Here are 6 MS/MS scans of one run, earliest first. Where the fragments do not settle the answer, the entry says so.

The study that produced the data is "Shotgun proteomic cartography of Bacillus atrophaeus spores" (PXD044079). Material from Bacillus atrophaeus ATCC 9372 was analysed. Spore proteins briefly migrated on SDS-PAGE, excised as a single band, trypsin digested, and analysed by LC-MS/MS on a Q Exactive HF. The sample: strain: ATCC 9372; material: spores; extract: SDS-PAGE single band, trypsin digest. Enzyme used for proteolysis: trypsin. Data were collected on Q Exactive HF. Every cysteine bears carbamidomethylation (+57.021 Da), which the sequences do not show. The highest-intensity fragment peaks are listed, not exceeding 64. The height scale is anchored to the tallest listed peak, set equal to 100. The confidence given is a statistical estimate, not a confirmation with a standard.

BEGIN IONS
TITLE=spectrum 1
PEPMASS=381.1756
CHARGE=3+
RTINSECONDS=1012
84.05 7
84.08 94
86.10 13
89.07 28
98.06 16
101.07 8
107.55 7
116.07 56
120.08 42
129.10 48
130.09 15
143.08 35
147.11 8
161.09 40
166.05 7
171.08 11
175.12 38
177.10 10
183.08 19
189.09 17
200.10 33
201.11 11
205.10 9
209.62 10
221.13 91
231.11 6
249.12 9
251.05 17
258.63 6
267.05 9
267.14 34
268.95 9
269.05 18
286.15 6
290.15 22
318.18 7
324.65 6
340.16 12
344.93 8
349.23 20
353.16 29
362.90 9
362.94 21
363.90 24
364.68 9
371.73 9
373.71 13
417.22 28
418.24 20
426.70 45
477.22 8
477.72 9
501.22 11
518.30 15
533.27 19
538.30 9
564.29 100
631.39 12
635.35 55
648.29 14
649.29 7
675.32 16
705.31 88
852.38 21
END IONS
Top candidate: STTFGDDKDR
Conf.: 99%
PTMs: none
Elemental formula: C46H72N14O20
Measured neutral mass: 1140.505 Da
Order not fixed by the main ion series: S1-T2, T3-F4
Ion assignments: 84.08 [immonium K-NH3]; 120.08 [immonium F]; 161.09 [a2]; 171.08 [b2-H2O]; 175.12 [y1]; 189.09 [b2]; 201.11 [y3-NH3^2]; 209.62 [y3^2]; 258.63 [y4-NH3^2]; 267.14 [y4^2]; 290.15 [y2]; 324.65 [y5^2]; 353.16 [y6^2]; 418.24 [y3]; 426.70 [b8^2]; 477.22 [y8^2]; 477.72 [y8^2 M+1]; 533.27 [y4]; 648.29 [y5]; 705.31 [y6]; 852.38 [b8]

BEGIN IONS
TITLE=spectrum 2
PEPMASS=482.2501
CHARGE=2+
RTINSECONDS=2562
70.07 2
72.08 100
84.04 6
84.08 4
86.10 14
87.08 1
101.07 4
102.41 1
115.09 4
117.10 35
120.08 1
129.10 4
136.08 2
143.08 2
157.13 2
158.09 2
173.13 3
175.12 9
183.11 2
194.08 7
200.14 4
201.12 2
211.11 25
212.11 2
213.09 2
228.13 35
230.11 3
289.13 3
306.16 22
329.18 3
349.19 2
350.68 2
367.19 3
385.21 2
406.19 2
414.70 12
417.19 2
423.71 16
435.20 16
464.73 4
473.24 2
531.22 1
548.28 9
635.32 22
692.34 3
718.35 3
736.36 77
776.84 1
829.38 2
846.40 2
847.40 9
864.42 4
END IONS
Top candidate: VQTSIEMR
Conf.: 99%
PTMs: none
Elemental formula: C39H70N12O14S
Measured neutral mass: 962.486 Da
Order not fixed by the main ion series: none
Ion assignments: 72.08 [immonium V]; 84.04 [immonium E-H2O]; 86.10 [immonium L/I]; 101.07 [immonium Q]; 158.09 [y1-NH3]; 173.13 [int(SI-CO)]; 175.12 [y1]; 183.11 [int(SI-H2O)]; 200.14 [a2]; 201.12 [int(SI)]; 211.11 [b2-NH3]; 228.13 [b2]; 230.11 [int(QT)]; 289.13 [y2-NH3]; 306.16 [y2]; 329.18 [b3]; 417.19 [y3-H2O]; 423.71 [y7-H2O^2]; 435.20 [y3]; 473.24 [p-H2O^2]; 548.28 [y4]; 635.32 [y5]; 718.35 [y6-H2O]; 736.36 [y6]; 846.40 [y7-H2O]; 847.40 [y7-NH3]; 864.42 [y7]

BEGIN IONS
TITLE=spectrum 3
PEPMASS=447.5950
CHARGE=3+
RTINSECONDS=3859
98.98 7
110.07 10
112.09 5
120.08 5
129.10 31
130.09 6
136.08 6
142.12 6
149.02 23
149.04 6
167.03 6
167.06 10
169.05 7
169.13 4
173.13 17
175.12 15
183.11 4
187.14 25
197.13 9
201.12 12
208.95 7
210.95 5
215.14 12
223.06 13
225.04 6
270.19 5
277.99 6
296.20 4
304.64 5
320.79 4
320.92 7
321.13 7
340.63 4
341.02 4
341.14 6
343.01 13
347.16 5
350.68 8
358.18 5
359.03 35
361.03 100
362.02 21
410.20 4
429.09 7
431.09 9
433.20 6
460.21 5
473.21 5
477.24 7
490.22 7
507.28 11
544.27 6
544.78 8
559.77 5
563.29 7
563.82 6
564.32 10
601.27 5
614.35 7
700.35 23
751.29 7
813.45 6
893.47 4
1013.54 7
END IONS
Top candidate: LTLSLIHEMKR
Conf.: 99%
PTMs: none
Elemental formula: C59H105N17O16S
Measured neutral mass: 1339.763 Da
Order not fixed by the main ion series: S4-L5, E8-K10
Ion assignments: 110.07 [immonium H]; 112.09 [immonium R-NH3]; 175.12 [y1]; 187.14 [a2]; 197.13 [b2-H2O]; 215.14 [b2]; 350.68 [y5^2]; 507.28 [y8^2]; 563.29 [y4]; 563.82 [y9^2]; 614.35 [y10^2]; 700.35 [y5]; 813.45 [y6]; 1013.54 [y8]

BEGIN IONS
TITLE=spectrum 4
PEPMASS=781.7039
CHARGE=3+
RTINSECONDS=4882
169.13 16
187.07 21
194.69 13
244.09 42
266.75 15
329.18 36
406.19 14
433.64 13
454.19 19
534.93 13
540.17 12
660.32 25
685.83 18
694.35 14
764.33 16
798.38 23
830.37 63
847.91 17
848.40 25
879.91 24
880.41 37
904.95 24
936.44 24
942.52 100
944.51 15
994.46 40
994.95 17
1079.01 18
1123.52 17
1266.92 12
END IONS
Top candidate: GEGIDLVCEM(ox)SGHPSAIEQGLK
Conf.: 90%
PTMs: oxidation on M10
Elemental formula: C97H159N27O36S2
Measured neutral mass: 2342.090 Da
Order not fixed by the main ion series: G1-E2, I4-D5, C8-E9, M10-H13, P14-K22
Ion assignments: 187.07 [b2]; 244.09 [b3]; 454.19 [b5-H2O]; 685.83 [y13^2]; 798.38 [y15-CH4SO^2]; 830.37 [y15^2]; 879.91 [y16^2]; 880.41 [y16^2 M+1]; 936.44 [y17^2]; 942.52 [y9]; 1079.01 [y20^2]

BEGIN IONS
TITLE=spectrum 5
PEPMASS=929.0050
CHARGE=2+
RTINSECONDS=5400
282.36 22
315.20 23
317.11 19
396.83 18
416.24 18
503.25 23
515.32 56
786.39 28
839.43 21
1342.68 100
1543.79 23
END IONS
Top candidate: SKVTVPLETSFTVYTGK
Conf.: 60%
Competing matches: other, probability 40%
Measured neutral mass: 1855.995 Da
Ion assignments: 315.20 [b3]; 416.24 [b4]; 515.32 [b5]; 1342.68 [y12]

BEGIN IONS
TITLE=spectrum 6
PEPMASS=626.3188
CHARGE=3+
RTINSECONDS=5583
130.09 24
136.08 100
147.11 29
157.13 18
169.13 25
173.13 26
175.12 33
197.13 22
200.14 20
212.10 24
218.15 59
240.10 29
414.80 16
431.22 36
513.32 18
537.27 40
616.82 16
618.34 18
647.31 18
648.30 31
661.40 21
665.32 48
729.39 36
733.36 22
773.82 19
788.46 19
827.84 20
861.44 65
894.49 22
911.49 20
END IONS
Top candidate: GKALDMLEASPVQGFDAK
Conf.: 90%
PTMs: none
Elemental formula: C82H133N21O27S
Measured neutral mass: 1875.935 Da
Order not fixed by the main ion series: G1-L7, E8-S10, P11-V12, G14-D16
Ion assignments: 130.09 [y1-NH3]; 147.11 [y1]; 169.13 [int(PV-CO)]; 197.13 [int(PV)]; 200.14 [y2-H2O]; 218.15 [y2]; 431.22 [y8^2]; 537.27 [y5]; 647.31 [y6-H2O]; 648.30 [y6-NH3]; 665.32 [y6]; 729.39 [b7]; 861.44 [y8]